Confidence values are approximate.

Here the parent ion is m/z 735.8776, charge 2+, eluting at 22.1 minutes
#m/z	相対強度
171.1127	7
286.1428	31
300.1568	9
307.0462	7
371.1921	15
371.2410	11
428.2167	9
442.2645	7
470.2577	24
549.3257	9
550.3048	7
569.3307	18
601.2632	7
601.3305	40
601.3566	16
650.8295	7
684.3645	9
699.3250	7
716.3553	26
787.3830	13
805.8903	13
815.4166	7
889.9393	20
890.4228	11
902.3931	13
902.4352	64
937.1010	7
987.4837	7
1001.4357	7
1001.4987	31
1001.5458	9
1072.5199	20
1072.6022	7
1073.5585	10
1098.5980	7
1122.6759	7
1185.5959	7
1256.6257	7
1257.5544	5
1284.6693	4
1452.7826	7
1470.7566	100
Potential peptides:
#1 VADLAVDADPLSER - 99%
Chemical formula: C62H103N17O24
Mass error: +3.0 ppm
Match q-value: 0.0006
Order taken from the database: V1-A2, P10-R14
Peak identities: 902.4352 (y8), 601.3305 (y5), 1001.4987 (y9), 286.1428 (b3), 716.3553 (y6), 470.2577 (b5), 1072.5199 (y10), 569.3307 (b6), 371.1921 (ADLA internal), 787.3830 (y7), 300.1568 (ADL internal), 684.3645 (b7), 442.2645 (a5), 1185.5959 (y11), 171.1127 (b2), 650.8295 (y12++), 699.3250 (y6-NH3)

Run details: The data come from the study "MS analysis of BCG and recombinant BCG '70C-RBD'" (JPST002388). The sample: organism: Mycobacterium bovis BCG; medium: Sauton medium; extract: SDS-PAGE gel band, in-gel trypsin digest. The enzyme used for digestion was trypsin. Acquisition instrument: TripleTOF 5600.